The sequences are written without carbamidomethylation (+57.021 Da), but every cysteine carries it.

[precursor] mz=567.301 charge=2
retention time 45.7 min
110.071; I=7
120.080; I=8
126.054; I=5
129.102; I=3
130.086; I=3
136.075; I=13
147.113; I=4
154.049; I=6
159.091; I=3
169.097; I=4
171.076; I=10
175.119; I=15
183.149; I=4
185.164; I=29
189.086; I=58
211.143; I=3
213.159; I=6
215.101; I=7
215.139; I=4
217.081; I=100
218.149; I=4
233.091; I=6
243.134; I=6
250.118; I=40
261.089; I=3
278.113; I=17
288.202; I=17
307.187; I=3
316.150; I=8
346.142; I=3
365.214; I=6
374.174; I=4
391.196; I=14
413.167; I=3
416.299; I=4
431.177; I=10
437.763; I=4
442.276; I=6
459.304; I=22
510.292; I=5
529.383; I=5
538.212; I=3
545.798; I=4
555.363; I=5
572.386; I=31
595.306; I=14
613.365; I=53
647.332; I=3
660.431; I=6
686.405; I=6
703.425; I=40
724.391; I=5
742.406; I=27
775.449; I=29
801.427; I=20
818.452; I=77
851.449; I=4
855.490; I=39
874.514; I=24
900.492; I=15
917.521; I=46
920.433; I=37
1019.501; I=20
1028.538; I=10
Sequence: SEVDMLK(carb)IR
Confidence: 90%
Modifications: carbamylation on K7
Molecular formula: C47H84N14O16S
Matched intensity: 49%
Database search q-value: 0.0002
Residues the ladder does not order: S1-E2
Peaks accounted for:
mz,ion
175.119,y1
189.086,a2
215.101,internal VD
217.081,b2
288.202,y2
316.150,b3
346.142,internal VDM
413.167,b4-H2O
431.177,b4
442.276,y3-NH3
459.304,y3
555.363,y4-NH3
572.386,y4
686.405,y5-NH3
703.425,y5
801.427,y6-NH3
818.452,y6
900.492,y7-NH3
917.521,y7

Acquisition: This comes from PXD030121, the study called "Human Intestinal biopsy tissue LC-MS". The sample was sourced from Homo sapiens. Enzyme: trypsin. Acquisition details: instrument Orbitrap Exploris 480, fragmentation HCD.